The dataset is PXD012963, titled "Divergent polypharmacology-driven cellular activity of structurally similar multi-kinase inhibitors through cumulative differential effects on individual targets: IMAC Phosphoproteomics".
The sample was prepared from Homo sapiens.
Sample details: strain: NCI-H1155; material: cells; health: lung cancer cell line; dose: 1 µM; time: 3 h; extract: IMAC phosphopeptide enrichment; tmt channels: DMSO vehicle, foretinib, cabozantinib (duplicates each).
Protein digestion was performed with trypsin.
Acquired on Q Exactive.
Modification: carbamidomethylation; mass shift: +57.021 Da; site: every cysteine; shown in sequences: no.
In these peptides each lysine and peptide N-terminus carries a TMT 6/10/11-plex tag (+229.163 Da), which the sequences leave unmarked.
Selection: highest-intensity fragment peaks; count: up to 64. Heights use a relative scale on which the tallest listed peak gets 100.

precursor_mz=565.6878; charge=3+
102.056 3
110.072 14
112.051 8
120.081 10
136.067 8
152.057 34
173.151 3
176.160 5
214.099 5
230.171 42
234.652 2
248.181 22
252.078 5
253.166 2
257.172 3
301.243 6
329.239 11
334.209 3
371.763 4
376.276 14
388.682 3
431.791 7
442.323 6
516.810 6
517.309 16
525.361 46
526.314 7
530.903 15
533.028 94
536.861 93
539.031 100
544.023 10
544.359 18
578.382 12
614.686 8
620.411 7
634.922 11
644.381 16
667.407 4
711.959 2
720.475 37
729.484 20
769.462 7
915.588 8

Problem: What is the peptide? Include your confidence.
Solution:
  VLT(ph)PIKEK, firm

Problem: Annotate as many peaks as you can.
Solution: 376.276 is y(1) | 253.166 is y(2)^2+ | 431.791 is y(3)^2+ | 536.861 is y(5)^2+ | 329.239 is b(1) | 442.323 is b(2) | 578.382 is y(6)-H3PO4^2+ | 634.922 is y(7)-H3PO4^2+ | 525.361 is b(3)-H3PO4 | 301.243 is a(1) | 533.028 is precursor-H3PO4^3+ | 102.056 is Imm-E | 230.171 is tag ion

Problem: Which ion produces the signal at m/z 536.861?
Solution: The ion observed at m/z 536.861 is y(5)^2+. It represents the last 5 residues (PIKEK), charge 2+.

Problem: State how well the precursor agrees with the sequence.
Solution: The theoretical value, m/z 565.6857, yields a relative error of +3.8 ppm.